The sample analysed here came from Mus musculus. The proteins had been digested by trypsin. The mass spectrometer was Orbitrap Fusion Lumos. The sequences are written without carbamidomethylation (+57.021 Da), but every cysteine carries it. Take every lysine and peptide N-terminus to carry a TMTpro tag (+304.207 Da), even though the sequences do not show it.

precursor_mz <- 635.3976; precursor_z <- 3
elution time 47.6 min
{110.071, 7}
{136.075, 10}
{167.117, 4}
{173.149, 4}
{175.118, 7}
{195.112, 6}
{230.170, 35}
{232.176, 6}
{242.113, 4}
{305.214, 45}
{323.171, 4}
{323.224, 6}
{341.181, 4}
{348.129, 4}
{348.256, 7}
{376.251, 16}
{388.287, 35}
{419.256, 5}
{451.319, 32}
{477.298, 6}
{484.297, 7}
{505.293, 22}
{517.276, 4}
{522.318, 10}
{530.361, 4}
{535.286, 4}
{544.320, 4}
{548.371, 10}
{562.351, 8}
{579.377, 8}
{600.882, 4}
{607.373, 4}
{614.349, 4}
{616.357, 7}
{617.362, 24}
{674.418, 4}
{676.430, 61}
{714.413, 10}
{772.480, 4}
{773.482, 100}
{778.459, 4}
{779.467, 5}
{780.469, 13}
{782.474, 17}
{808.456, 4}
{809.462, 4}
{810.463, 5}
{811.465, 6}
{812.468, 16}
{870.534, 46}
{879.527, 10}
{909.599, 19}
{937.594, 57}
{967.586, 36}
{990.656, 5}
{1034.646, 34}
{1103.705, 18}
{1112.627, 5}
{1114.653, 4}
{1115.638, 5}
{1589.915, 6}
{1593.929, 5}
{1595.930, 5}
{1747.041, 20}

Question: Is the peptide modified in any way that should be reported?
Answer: No modifications to list.

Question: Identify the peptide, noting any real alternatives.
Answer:
- AEKPPPPQK (near certain)

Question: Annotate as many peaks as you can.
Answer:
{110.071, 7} n/a
{136.075, 10} n/a
{167.117, 4} int. PP-CO
{173.149, 4} n/a
{175.118, 7} n/a
{195.112, 6} int. PP
{230.170, 35} n/a
{232.176, 6} n/a
{242.113, 4} n/a
{305.214, 45} intact tag
{323.171, 4} int. PPQ
{323.224, 6} n/a
{341.181, 4} n/a
{348.129, 4} n/a
{348.256, 7} a1
{376.251, 16} b1
{388.287, 35} n/a
{419.256, 5} n/a
{451.319, 32} y1
{477.298, 6} a2
{484.297, 7} y6(2+)
{505.293, 22} b2
{517.276, 4} int. PPPPQ
{522.318, 10} n/a
{530.361, 4} int. KP
{535.286, 4} n/a
{544.320, 4} n/a
{548.371, 10} n/a
{562.351, 8} y2-NH3
{579.377, 8} y2
{600.882, 4} n/a
{607.373, 4} n/a
{614.349, 4} n/a
{616.357, 7} n/a
{617.362, 24} n/a
{674.418, 4} n/a
{676.430, 61} y3
{714.413, 10} n/a
{772.480, 4} n/a
{773.482, 100} y4
{778.459, 4} n/a
{779.467, 5} n/a
{780.469, 13} n/a
{782.474, 17} n/a
{808.456, 4} n/a
{809.462, 4} n/a
{810.463, 5} n/a
{811.465, 6} n/a
{812.468, 16} n/a
{870.534, 46} y5
{879.527, 10} n/a
{909.599, 19} a3
{937.594, 57} b3
{967.586, 36} y6
{990.656, 5} n/a
{1034.646, 34} b4
{1103.705, 18} n/a
{1112.627, 5} n/a
{1114.653, 4} n/a
{1115.638, 5} n/a
{1589.915, 6} n/a
{1593.929, 5} n/a
{1595.930, 5} n/a
{1747.041, 20} n/a